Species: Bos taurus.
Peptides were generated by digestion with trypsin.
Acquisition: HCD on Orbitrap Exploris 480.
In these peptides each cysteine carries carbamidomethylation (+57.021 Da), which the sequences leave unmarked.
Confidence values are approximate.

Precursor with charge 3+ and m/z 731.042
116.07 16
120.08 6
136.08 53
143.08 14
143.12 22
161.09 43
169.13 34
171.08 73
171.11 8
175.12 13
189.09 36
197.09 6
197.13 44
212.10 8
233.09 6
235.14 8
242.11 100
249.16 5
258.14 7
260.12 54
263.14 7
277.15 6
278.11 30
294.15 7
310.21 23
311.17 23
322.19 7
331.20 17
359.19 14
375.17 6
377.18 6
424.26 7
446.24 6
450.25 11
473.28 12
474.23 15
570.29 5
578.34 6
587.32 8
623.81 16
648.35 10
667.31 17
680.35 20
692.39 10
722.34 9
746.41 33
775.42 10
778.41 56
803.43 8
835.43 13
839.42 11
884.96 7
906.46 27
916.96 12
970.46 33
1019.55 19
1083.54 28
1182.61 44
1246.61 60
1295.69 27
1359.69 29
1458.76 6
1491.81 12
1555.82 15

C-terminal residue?
Arginine, R.

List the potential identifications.
TSAVYNPVIYIMM(ox)NKQFR - 0.95

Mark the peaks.
175.12 (y1 +R); 322.19 (y2 +F); 450.25 (y3 +Q); 578.34 (y4 +K); 692.39 (y5 +N); 839.42 (y6 +M(ox)); 970.46 (y7 +M); 1083.54 (y8 +I); 1246.61 (y9 +Y); 623.81 (y9++); 1359.69 (y10 +I); 680.35 (y10++); 1458.76 (y11 +V); 1555.82 (y12 +P); 778.41 (y12++); 835.43 (y13++ +N); 916.96 (y14++ +Y); 189.09 (b2 +TS); 260.12 (b3 +A); 359.19 (b4 +V); 775.42 (y6-CH4SO); 906.46 (y7-CH4SO); 1019.55 (y8-CH4SO); 1182.61 (y9-CH4SO); 1295.69 (y10-CH4SO); 648.35 (y10-CH4SO++); 1491.81 (y12-CH4SO); 746.41 (y12-CH4SO++); 803.43 (y13-CH4SO++); 884.96 (y14-CH4SO++); 171.08 (b2-H2O); 242.11 (b3-H2O); 161.09 (a2); 331.20 (a4); 143.12 (int. AV-CO); 169.13 (int. PV-CO); 171.11 (int. AV); 197.13 (int. PV); 212.10 (int. NP); 235.14 (int. VY-CO); 249.16 (int. IY-CO); 258.14 (int. SAV); 263.14 (int. VY); 277.15 (int. IY); 278.11 (int. YN); 310.21 (int. PVI); 311.17 (int. NPV); 375.17 (int. YNP); 377.18 (int. VYN); 424.26 (int. NPVI); 473.28 (int. PVIY); 474.23 (int. VYNP); 120.08 (imm(F)); 136.08 (imm(Y))

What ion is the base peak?
You are looking at b3-H2O at m/z 242.11, which corresponds to the first 3 residues (TSA), charge 1+ after loss of water.

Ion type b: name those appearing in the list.
b2, b3 and b4.

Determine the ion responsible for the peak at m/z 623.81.
m/z 623.81 is identified as y9++, representing the last 9 residues (YIMMNKQFR), charge 2+.

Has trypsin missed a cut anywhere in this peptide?
1 altogether: after K15.